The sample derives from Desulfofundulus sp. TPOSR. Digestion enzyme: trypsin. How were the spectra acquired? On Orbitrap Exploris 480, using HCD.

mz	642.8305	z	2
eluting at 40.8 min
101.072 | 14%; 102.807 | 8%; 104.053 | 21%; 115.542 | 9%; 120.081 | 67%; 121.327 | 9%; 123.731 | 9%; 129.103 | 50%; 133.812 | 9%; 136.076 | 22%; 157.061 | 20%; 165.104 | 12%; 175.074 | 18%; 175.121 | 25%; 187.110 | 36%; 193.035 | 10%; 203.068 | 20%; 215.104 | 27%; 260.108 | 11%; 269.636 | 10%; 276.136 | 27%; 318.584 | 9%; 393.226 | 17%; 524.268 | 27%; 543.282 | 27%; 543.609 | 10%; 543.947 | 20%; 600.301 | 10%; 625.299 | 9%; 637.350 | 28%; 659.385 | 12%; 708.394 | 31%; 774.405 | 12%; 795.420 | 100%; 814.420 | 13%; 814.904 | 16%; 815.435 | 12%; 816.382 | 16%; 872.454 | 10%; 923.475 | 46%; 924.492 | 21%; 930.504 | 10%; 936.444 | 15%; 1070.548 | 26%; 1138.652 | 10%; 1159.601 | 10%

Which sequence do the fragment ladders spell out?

Precursor neutral mass is 1283.646 Da (m/z 642.8305, charge state 2+).

y ladder (C-terminus first), start = water + proton (19.018):
y1 175.121: +156.103 = R
y3 393.226: +218.105 = tentatively A + F, order unknown
y4 524.268: +131.042 = M
y5 637.350: +113.082 = L/I
y6 708.394: +71.044 = A
y7 795.420: +87.026 = S
y8 923.475: +128.055 = Q
y9 1070.548: +147.073 = F
MH+ exceeds the last y ion by 214.11, corresponding to tentatively D + V, order unknown

So far the sequence reads (214.11 Da)FQSALM(218.105 Da)R, with masses in place of the unread parts. L is written for L/I.

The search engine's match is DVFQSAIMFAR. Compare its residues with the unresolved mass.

214.11: DV, 214.095 by calculation
218.105: FA, 218.106 by calculation
Its calculated mass is 1283.633 Da, and the precursor gives 1283.646.

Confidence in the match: 0.99
Ion assignments: 795.42 (y7), 120.08 (imm F), 923.48 (y8), 187.11 (a2), 708.39 (y6), 637.35 (y5), 276.14 (int FQ), 524.27 (y4), 215.10 (b2), 1070.55 (y9), 175.12 (y1), 104.05 (imm M), 393.23 (y3), 101.07 (imm Q)